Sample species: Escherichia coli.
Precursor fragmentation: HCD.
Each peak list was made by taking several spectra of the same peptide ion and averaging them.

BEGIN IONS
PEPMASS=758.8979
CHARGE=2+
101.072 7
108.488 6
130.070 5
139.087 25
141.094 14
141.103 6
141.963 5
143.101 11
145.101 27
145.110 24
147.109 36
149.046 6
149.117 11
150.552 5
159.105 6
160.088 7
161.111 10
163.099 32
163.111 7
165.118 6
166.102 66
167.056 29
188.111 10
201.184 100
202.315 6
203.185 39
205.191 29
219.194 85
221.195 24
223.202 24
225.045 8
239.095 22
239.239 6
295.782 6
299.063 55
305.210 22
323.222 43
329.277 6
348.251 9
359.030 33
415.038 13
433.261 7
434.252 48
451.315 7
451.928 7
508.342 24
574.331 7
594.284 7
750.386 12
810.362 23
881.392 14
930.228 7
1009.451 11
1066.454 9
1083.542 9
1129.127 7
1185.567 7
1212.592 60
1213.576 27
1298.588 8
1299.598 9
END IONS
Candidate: [iTRAQ8plex]-EC[Carbamidomethyl]SEAQGK[iTRAQ8plex]
Confidence: high, 90%
Mods: an iTRAQ 8-plex tag on the N-terminus, carbamidomethylation on C2 and an iTRAQ 8-plex tag on K8
Elemental formula: C48[13C]14H105N17[15N]2O22S
Theoretical neutral mass: 1515.7813 Da
Intensity explained: 15%
Source protein: Nitrite reductase (NADH) large subunit (nirB, P08201)
Position in protein: 684-691
Taxon: Escherichia coli
Residues the ladder does not order: S3-E4
What each peak is: Imm-Q 101.07 | tag ion 305.21 | b1 434.25 | y1 451.32 | y2 508.34 | b2 594.28 | precursor-NH3 2+ 750.39 | b4 810.36 | b5 881.39 | b6 1009.45 | y7 1083.54